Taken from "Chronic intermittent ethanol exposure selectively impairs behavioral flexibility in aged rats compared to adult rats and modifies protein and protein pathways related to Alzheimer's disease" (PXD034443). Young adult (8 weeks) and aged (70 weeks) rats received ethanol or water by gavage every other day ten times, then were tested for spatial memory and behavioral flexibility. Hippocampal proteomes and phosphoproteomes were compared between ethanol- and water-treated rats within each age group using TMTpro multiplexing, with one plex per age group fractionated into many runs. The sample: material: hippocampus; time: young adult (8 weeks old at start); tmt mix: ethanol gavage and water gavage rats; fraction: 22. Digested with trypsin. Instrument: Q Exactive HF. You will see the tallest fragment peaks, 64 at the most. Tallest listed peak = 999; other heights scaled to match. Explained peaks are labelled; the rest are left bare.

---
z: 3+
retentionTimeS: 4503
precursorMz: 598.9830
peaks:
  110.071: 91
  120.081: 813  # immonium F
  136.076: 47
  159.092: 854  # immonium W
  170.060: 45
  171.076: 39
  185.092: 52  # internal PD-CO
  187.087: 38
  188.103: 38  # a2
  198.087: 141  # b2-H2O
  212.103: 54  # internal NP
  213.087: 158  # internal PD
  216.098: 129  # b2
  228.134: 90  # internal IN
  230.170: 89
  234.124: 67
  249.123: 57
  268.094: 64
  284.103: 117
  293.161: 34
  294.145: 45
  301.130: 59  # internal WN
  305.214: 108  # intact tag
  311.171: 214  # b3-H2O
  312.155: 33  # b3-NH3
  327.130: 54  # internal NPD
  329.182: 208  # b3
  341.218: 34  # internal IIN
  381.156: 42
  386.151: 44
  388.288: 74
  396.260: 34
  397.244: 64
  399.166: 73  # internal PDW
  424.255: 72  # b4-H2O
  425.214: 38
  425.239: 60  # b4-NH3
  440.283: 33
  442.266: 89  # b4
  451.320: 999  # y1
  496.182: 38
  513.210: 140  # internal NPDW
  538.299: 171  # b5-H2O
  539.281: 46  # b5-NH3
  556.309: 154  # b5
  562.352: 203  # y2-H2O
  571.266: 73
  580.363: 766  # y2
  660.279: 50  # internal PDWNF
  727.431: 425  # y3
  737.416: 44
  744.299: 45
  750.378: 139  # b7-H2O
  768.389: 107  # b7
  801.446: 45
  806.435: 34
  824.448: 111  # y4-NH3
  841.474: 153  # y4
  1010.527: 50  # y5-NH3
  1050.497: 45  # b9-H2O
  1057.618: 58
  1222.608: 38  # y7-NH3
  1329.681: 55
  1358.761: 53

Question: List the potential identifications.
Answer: QSIINPDWNFEK(+304.21)
How sure: confident

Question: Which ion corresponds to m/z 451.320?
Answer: m/z 451.320 corresponds to y1, i.e. the last residue (K), charge 1+.

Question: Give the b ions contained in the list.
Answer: b2, b3, b4, b5 and b7.

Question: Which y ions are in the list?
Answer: y1, y2, y3 and y4.